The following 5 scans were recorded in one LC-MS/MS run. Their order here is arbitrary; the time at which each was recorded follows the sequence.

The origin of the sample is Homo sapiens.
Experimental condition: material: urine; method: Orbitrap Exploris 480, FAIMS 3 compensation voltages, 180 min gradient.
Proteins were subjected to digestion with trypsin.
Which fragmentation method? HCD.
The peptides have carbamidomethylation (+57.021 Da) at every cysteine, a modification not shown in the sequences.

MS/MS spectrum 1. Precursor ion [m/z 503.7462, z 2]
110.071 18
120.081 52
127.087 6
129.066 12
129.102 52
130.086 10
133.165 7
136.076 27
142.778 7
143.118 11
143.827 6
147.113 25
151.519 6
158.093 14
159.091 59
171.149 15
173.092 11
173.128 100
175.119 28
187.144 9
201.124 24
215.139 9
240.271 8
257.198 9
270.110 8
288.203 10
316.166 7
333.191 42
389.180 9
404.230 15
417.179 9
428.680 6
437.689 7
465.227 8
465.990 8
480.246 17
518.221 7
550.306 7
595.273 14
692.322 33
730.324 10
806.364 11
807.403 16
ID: SLNPDGFEK - very strong
Peak labels: y1 +K = 147.11, y4 +GFE = 480.25, y5 +D = 595.27, y6 +P = 692.32, y7 +N = 806.36, b2 +SL = 201.12, y1-H2O = 129.10, y1-NH3 = 130.09, a2 = 173.13, internal PDG = 270.11, internal PDGF = 417.18, Imm-F = 120.08
tR = 30.7 min

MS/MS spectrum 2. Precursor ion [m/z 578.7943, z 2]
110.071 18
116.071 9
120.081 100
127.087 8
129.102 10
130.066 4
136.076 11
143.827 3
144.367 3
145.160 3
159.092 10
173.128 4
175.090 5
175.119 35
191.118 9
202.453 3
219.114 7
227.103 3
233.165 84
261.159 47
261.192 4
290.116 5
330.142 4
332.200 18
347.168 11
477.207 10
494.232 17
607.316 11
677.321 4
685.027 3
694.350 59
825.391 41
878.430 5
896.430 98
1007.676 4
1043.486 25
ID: LFAMSLFGDR - very strong
Peak labels: y1 +R = 175.12, y3 +GD = 347.17, y4 +F = 494.23, y5 +L = 607.32, y6 +S = 694.35, y7 +M = 825.39, y8 +A = 896.43, y9 +F = 1043.49, b2 +LF = 261.16, b3 +A = 332.20, y3-NH3 = 330.14, y4-NH3 = 477.21, y6-NH3 = 677.32, y8-H2O = 878.43, a2 = 233.17, internal FA-CO = 191.12, internal FA = 219.11, internal AMS = 290.12, Imm-F = 120.08
tR = 105.5 min

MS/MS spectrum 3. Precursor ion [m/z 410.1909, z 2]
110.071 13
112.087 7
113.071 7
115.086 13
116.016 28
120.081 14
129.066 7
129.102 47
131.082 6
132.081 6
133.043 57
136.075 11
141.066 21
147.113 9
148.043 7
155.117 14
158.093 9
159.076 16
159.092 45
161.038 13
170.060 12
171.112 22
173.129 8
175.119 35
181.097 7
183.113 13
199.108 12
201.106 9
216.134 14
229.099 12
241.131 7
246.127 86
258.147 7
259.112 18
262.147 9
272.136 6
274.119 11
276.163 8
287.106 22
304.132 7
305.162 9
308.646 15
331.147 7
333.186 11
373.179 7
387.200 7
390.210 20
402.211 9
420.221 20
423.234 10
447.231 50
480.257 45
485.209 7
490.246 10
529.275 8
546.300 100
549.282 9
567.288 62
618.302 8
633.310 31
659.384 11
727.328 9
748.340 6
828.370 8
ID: ADWGQSR - very strong
Peak labels: y1 +R = 175.12, y3 +QS = 390.21, y4 +G = 447.23, y5 +W = 633.31, y6 +D = 748.34, y1-NH3 = 158.09, y3-NH3 = 373.18, y5-NH3 2+ = 308.65, a2 = 159.08, Imm-R-NH3 = 112.09, Imm-W = 159.09
tR = 16.1 min

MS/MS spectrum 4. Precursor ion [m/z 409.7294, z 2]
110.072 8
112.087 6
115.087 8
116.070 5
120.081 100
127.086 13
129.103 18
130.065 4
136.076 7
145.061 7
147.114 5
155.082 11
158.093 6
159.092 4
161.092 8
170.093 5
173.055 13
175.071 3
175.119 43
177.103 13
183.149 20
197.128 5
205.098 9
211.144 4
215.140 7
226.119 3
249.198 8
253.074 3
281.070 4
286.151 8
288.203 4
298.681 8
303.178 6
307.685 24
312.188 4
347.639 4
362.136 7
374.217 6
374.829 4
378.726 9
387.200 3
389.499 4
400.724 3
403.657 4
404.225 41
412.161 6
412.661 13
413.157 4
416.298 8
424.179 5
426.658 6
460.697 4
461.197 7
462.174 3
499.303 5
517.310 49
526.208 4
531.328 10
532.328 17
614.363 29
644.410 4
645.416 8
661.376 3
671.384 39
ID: FGPLTQR - very strong
Peak labels: y1 +R = 175.12, y2 +Q = 303.18, y3 +T = 404.23, y4 +L = 517.31, y5 +P = 614.36, y5 2+ = 307.69, y6 +G = 671.38, b2 +FG = 205.10, y1-NH3 = 158.09, y2-NH3 = 286.15, y3-NH3 = 387.20, y4-H2O = 499.30, y5-H2O 2+ = 298.68, a2 = 177.10, precursor-H2O 2+ = 400.72, internal GP-CO = 127.09, internal GP = 155.08, internal PL-CO = 183.15, internal LT-H2O = 197.13, internal PL = 211.14, internal LT = 215.14, Imm-R-NH3 = 112.09, Imm-F = 120.08
tR = 27.8 min

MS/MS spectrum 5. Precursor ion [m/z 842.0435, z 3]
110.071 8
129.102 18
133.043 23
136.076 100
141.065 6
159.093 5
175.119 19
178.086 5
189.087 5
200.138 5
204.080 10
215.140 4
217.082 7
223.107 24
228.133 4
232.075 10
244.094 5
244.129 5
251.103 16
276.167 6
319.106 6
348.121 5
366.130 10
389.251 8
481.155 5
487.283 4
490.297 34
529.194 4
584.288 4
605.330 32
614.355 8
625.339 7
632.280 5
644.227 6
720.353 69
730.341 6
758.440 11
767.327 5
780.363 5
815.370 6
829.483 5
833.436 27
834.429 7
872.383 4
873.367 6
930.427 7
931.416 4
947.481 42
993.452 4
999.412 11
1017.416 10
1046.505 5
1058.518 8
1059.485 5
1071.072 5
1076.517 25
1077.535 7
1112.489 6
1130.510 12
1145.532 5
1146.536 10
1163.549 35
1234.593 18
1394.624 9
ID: YSDYDKTGSICASENIN(+0.98)DTLTR - very strong
Peak labels: y1 +R = 175.12, y2 +T = 276.17, y3 +L = 389.25, y4 +T = 490.30, y5 +D = 605.33, y6 +N(+0.98) = 720.35, y7 +I = 833.44, y8 +N = 947.48, y9 +E = 1076.52, y10 +S = 1163.55, y11 +A = 1234.59, y12 +C = 1394.62, b2 +YS = 251.10, b3 +D = 366.13, b4 +Y = 529.19, b5 +D = 644.23, b7 +KT = 873.37, b9 +GS = 1017.42, b10 +I = 1130.51, y9-H2O = 1058.52, y9-NH3 = 1059.49, y10-H2O = 1145.53, y10-NH3 = 1146.54, b3-H2O = 348.12, b9-H2O = 999.41, b10-H2O = 1112.49, a2 = 223.11, internal SE-CO = 189.09, internal NI-CO = 200.14, internal CA-CO = 204.08, internal TL = 215.14, internal SE = 217.08, internal NI = 228.13, internal CA = 232.08, internal EN = 244.09, internal DK = 244.13, internal CAS = 319.11, internal SDYD = 481.16, Imm-C(cam) = 133.04, Imm-Y = 136.08
tR = 64.3 min